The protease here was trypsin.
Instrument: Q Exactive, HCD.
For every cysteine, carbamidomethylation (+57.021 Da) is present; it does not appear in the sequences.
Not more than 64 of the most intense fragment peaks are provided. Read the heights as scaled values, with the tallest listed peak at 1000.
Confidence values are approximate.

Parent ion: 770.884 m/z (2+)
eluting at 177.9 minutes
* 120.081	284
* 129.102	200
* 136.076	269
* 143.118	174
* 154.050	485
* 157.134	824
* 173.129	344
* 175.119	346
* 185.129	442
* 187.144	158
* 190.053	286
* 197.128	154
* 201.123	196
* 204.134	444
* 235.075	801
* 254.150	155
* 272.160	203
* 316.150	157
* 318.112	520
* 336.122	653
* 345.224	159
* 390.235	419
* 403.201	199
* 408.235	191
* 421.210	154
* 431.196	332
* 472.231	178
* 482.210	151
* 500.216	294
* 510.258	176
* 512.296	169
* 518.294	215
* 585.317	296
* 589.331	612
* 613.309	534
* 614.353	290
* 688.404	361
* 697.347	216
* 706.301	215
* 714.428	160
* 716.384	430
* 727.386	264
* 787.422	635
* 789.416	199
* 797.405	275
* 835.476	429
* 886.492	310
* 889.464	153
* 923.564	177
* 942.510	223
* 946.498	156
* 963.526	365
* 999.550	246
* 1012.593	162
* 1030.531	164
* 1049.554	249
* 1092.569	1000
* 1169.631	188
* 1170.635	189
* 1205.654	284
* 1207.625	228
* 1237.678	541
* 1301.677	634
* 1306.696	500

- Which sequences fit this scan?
  SM[+15.9949]TIEQFVAQSVGK 0.90

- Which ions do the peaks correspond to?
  [(204.13, "y(2)"), (390.24, "y(4)"), (518.29, "y(5)"), (589.33, "y(6)"), (688.40, "y(7)"), (835.48, "y(8)"), (963.53, "y(9)"), (1092.57, "y(10)"), (1205.65, "y(11)"), (1306.70, "y(12)"), (235.08, "b(2)"), (336.12, "b(3)"), (706.30, "b(6)"), (129.10, "y(1)-H2O"), (946.50, "y(9)-NH3"), (318.11, "b(3)-H2O"), (431.20, "b(4)-H2O"), (120.08, "imm. F")]

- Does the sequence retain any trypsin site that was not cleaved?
  No site was missed.

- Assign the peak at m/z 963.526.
  m/z 963.526 is labelled y(9), which refers to the last 9 residues (QFVAQSVGK), charge 1+.

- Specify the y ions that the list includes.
  y2, y4, y5, y6, y7, y8, y9, y10, y11 and y12.